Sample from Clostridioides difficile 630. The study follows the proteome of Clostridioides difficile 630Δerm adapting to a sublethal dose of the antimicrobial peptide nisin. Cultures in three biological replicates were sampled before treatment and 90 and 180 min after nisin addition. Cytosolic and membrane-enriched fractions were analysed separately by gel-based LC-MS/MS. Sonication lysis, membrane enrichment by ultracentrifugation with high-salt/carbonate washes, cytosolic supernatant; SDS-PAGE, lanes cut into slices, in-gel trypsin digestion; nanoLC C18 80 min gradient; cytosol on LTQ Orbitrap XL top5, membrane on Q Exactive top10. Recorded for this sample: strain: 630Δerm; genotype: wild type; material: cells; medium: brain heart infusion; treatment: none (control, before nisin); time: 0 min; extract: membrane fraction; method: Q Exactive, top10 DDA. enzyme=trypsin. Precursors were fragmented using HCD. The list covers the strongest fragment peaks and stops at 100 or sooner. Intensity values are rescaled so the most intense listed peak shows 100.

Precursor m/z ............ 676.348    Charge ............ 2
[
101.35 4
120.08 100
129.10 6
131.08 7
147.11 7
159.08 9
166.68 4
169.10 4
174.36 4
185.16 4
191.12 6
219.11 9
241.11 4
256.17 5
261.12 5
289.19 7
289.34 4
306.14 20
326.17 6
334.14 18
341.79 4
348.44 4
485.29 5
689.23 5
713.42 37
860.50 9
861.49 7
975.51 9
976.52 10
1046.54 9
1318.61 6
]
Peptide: SAFADFPIDVAAK - high
Molecular formula: C63H94N14O19; Calculated monoisotopic mass: 1350.6820 Da; Intensity explained: 80%; Species: Clostridioides difficile; Neutral mass: 1350.681 Da
Matched peaks: 147.11 [y1]; 289.19 [y3]; 713.42 [y7]; 860.50 [y8]; 975.51 [y9]; 1046.54 [y10]; 159.08 [b2]; 306.14 [b3]; 129.10 [y1-H2O]; 131.08 [a2]; 191.12 [internal AF-CO]; 219.11 [internal AF]; 326.17 [internal PID]; 334.14 [internal FAD]; 120.08 [Imm-F]; 976.52 [y9 13C]